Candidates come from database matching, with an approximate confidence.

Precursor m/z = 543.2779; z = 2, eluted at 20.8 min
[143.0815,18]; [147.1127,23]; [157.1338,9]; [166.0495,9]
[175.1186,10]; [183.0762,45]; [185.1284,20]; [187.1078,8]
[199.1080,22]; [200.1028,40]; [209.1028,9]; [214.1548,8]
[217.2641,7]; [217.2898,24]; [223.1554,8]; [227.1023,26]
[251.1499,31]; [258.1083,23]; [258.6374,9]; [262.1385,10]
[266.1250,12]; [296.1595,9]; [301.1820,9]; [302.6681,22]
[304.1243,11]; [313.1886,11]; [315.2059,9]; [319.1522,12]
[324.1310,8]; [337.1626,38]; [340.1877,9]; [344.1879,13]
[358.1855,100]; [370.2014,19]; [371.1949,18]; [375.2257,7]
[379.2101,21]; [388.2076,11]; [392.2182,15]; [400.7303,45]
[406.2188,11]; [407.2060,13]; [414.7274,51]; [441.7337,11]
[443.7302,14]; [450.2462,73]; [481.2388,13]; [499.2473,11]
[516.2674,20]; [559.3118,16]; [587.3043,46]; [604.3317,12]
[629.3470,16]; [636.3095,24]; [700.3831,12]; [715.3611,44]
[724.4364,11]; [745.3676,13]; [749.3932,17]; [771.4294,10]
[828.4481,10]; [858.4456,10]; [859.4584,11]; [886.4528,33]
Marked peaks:
y1: 147.11
y2-NH3: 187.11
b3: 258.11
y7++: 358.19
b4: 371.19
y8-NH3++: 406.22
y8++: 414.73
y9-NH3++: 441.73
y9++: 450.25
y10-NH3++: 499.25
y7: 715.36
y8: 828.45
Call: ADALTSEPPGK
Conf.: 0.90
Lower-ranked matches: none
Chemical formula: C46H76N12O18; Calculated mass: 1084.5401 Da; Intensity explained: 30%; Bonds covered: 4 of 10; Source protein: Ribulose-phosphate 3-epimerase (RPE, A0AAA9RRX3); Neutral mass: 1084.541 Da; Order taken from the database: A1-D2, T5-G10

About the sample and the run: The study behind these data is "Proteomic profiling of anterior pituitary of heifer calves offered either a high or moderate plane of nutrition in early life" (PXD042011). Material from Bos taurus was analysed. Conditions of this sample: material: anterior pituitary; treatment: high plane of nutrition; time: 21 weeks of age. Protein cleavage by trypsin. The spectra come from Q Exactive HF, and fragmentation was by HCD.